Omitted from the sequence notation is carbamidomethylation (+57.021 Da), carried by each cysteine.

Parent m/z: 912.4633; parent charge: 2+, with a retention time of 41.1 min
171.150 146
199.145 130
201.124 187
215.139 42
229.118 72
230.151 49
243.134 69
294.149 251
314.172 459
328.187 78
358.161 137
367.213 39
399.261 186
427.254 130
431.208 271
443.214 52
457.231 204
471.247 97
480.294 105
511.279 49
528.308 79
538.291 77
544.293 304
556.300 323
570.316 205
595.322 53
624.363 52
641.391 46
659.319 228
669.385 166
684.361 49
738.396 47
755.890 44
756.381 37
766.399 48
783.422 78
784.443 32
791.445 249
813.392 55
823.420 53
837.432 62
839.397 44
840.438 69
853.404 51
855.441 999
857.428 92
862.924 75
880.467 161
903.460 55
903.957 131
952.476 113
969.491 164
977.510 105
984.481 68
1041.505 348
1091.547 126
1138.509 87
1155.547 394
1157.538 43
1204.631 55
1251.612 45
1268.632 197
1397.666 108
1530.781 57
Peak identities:
- 855.44: y7
- 314.17: b3
- 1155.55: y10
- 1041.51: y9
- 556.30: b5
- 544.29: y4
- 431.21: y3
- 294.15: y2
- 791.45: y7-CH4SO
- 659.32: y5
- 457.23: int. VDIE
- 1268.63: y11
- 201.12: int. DI-CO
- 399.26: a4
- 669.39: b6
- 969.49: b9
- 880.47: parent-CH4SO 2+
- 171.15: a2
- 358.16: int. DIE
- 903.96: parent-NH3 2+
- 427.25: b4
- 199.15: b2
- 1091.55: y10-CH4SO
- 952.48: b9-NH3
- 1397.67: y12
- 480.29: y4-CH4SO
- 977.51: y9-CH4SO
- 471.25: int. DIEL
- 1138.51: y10-NH3
- 528.31: a5
- 328.19: int. VDI
- 783.42: b7
- 538.29: b5-H2O
- 862.92: y15 2+
- 229.12: int. DI
- 840.44: b8
- 243.13: int. IE
- 984.48: y8
- 837.43: y7-H2O
- 1530.78: b14
- 813.39: y14 2+
- 1204.63: y11-CH4SO
- 903.46: parent-H2O 2+
- 595.32: y5-CH4SO
- 823.42: b8-NH3
- 230.15: y2-CH4SO
- 766.40: b7-NH3
- 641.39: a6
- 1251.61: y11-NH3
- 755.89: y13 2+
- 215.14: int. IE-CO
Candidates, best first:
1. VVDIELNGEPVDLHM(+15.99)K (high)
Mods: oxidation on M15
Molecular formula: C79H130N20O27S
Error: -0.8 ppm
Cleavages seen: 13 of 15
Source protein: Phosphatidate phosphatase LPIN3 (LPIN3, Q9BQK8)
Location: 64-79
Neutral mass: 1822.912 Da

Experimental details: The sample is from Homo sapiens. Digested with trypsin. MS/MS fragmentation: HCD.